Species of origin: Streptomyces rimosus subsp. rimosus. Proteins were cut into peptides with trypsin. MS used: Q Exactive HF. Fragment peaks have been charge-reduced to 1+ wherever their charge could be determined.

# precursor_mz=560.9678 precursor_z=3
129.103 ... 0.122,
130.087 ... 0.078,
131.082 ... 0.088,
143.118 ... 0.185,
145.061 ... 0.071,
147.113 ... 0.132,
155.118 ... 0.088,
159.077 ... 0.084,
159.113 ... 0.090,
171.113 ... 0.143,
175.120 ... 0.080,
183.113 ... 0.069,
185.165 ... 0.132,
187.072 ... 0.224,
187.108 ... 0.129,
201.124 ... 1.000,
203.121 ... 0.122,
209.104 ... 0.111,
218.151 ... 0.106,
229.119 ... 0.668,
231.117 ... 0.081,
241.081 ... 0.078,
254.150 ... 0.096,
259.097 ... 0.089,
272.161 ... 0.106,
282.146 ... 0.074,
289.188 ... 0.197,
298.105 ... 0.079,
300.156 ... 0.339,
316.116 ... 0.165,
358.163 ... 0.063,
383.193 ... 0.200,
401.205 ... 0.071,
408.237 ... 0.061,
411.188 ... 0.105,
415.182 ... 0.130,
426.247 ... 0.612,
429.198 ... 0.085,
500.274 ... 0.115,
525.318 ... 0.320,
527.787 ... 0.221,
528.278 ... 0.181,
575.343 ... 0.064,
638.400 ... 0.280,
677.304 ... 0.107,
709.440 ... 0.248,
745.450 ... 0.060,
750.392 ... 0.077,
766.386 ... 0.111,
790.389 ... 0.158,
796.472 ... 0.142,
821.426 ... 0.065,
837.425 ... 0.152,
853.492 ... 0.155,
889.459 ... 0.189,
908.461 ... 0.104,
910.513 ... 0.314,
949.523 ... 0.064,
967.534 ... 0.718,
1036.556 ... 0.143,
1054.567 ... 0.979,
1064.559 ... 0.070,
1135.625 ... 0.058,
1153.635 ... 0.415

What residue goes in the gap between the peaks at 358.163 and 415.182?
The step is 57.019; glycine (G) has residue mass 57.021 and matches it.

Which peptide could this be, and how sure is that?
{"VEEGIVSGGGSALVHAAK": "secure"}

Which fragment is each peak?
129.103 y1-H2O | 130.087 y1-NH3 | 131.082 internal SA-CO | 143.118 internal GI-CO | 145.061 internal SG | 147.113 y1 | 159.077 internal SA | 159.113 internal VS-CO | 171.113 internal GI | 187.072 internal EG | 187.108 internal VS | 201.124 a2 | 209.104 internal HA | 218.151 y2 | 229.119 b2 | 272.161 y3-NH3 | 282.146 internal EGI-H2O | 289.188 y3 | 298.105 internal EEG-H2O | 300.156 internal EGI | 316.116 internal EEG | 358.163 b3 | 408.237 y4-H2O | 415.182 b4 | 426.247 y4 | 429.198 internal EEGI | 525.318 y5 | 527.787 y12++ | 638.400 y6 | 709.440 y7 | 796.472 y8 | 853.492 y9 | 910.513 y10 | 949.523 y11-H2O | 967.534 y11 | 1036.556 y12-H2O | 1054.567 y12 | 1135.625 y13-H2O | 1153.635 y13

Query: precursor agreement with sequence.
The m/z calculates to 560.9687, so the error is -1.6 ppm.